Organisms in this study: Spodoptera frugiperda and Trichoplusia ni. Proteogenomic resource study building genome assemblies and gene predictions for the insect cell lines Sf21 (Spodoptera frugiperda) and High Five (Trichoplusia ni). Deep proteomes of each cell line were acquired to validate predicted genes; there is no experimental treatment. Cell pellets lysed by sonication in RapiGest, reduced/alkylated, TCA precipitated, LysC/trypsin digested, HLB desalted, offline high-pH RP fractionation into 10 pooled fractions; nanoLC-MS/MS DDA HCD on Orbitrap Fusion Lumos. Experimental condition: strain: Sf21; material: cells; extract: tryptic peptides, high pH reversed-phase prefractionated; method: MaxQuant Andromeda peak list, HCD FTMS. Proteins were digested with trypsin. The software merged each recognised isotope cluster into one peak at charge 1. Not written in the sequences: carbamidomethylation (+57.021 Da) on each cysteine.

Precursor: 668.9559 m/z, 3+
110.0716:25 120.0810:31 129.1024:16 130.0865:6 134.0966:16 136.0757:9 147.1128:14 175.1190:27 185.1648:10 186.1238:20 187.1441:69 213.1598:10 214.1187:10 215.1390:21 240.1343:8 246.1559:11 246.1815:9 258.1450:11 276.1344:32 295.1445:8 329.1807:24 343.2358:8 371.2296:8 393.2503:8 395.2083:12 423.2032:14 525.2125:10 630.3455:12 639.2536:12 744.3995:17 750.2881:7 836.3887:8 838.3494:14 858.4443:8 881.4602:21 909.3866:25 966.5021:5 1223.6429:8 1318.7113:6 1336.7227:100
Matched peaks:
175.1190,y1 +R
246.1559,y2 +A
110.0716,H immonium
120.0810,F immonium
Potential peptides:
- GGQDATEPFEDVSHSSDAR: 0.60
- EYDDLSDLNSMEMESVK: 0.10
Another sequence also explains some of the peaks.
Precursor neutral mass: 2003.846 Da